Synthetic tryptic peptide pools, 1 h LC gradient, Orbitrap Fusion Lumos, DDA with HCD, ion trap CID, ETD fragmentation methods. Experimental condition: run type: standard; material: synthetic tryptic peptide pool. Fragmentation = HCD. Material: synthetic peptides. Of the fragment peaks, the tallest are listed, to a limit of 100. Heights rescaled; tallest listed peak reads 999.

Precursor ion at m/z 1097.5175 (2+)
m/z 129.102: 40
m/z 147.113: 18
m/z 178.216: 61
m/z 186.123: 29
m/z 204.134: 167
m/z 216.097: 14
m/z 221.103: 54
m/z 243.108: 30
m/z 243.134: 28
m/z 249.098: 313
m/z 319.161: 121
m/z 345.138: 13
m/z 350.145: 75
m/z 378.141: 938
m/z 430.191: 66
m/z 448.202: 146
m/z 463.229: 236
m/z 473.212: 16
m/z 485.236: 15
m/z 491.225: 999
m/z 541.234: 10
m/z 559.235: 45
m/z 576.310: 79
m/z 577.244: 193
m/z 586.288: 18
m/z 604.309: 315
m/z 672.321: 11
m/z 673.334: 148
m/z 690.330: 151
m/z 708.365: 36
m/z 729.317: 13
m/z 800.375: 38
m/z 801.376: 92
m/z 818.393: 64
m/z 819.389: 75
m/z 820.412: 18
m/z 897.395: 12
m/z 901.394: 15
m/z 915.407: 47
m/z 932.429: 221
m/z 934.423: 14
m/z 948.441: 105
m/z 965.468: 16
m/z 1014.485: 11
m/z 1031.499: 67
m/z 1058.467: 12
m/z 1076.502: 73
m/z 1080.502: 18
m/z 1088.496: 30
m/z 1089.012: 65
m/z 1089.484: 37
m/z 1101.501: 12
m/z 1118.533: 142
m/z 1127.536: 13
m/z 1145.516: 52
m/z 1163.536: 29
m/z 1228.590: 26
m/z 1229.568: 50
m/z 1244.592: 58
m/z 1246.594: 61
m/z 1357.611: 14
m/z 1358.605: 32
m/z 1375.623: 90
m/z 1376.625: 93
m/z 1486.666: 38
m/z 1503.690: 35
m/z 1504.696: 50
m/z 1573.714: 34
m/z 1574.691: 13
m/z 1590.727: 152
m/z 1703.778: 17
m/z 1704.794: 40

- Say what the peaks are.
  147.113 (y1) | 204.134 (y2) | 319.161 (y3) | 448.202 (y4) | 577.244 (y5) | 690.330 (y6) | 818.393 (y7) | 932.429 (y8) | 1031.499 (y9) | 1118.533 (y10) | 1246.594 (y11) | 1375.623 (y12) | 1503.690 (y13) | 1590.727 (y14) | 249.098 (b2) | 378.141 (b3) | 491.225 (b4) | 604.309 (b5) | 819.389 (b7) | 948.441 (b8) | 1076.502 (b9) | 1163.536 (b10) | 1504.696 (b13) | 129.102 (y1-H2O) | 186.123 (y2-H2O) | 430.191 (y4-H2O) | 559.235 (y5-H2O) | 672.321 (y6-H2O) | 800.375 (y7-H2O) | 915.407 (y8-NH3) | 1101.501 (y10-NH3) | 1228.590 (y11-H2O) | 1229.568 (y11-NH3) | 1357.611 (y12-H2O) | 1573.714 (y14-NH3) | 473.212 (b4-H2O) | 673.334 (b6-H2O) | 1145.516 (b10-H2O) | 1244.592 (b11-H2O) | 221.103 (a2) | 350.145 (a3) | 463.229 (a4) | 576.310 (a5) | 1089.012 (parent-NH3²⁺) | 216.097 (int(SQ)) | 243.108 (int(NQ)) | 243.134 (int(EL)) | 345.138 (int(SQE)) | 485.236 (int(NQLE)) | 1376.625 (y12+i) | 1574.691 (y14-NH3+i)

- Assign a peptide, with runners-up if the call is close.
  (pyro)-QHELLSQEQSVNQLEEDGK [99%]

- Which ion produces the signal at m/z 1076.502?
  Peak at m/z 1076.502, assigned b9: the first 9 residues (QHELLSQEQ), charge 1+.

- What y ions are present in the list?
  y1, y2, y3, y4, y5, y6, y7, y8, y9, y10, y11, y12, y13 and y14.

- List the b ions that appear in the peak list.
  b2, b3, b4, b5, b7, b8, b9, b10 and b13.